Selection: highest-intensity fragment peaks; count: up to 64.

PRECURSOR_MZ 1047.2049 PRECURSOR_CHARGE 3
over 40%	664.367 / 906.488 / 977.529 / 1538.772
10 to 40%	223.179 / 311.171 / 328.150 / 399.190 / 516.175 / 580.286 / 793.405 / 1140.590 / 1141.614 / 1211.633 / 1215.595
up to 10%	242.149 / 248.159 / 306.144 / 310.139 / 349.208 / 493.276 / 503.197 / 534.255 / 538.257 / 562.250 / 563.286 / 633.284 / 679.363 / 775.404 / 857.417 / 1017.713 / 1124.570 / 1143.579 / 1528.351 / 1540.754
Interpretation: SIPNVWTIGSSFALQPTEAYAIEPFATTK - fairly confident, 90%
Modifications: none; Chemical formula: C146H219N33O44; Calculated monoisotopic mass: 3138.5914 Da; Error: +0.5 ppm; Intensity explained: 79%; Bond coverage: 9 of 28; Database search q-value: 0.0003; Taxon: Nitrososphaera viennensis; Precursor neutral mass: 3138.593 Da
Peak assignments: 242.149 (LQ internal), 248.159 (y2), 306.144 (SFA internal), 310.139 (PTE-H2O internal), 311.171 (PNV internal), 328.150 (PTE internal), 349.208 (y3), 399.190 (PTEA internal), 493.276 (b5-H2O), 562.250 (PTEAY internal), 633.284 (PTEAYA internal), 664.367 (y6), 679.363 (b6-H2O), 775.404 (y7-H2O), 793.405 (y7), 906.488 (y8), 977.529 (y9), 1124.570 (b11-H2O), 1140.590 (y10), 1211.633 (y11), 1538.772 (y14)

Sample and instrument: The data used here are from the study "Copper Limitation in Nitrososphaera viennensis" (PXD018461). organism=Nitrososphaera viennensis EN76. The sample: strain: EN76; material: cells; treatment: copper limitation (TETA chelator); time: 13 days; extract: TRIzol protein extract. Enzyme used for proteolysis: trypsin. Acquired on Q Exactive Plus. Fragment peaks have been charge-reduced to 1+ wherever their charge could be determined.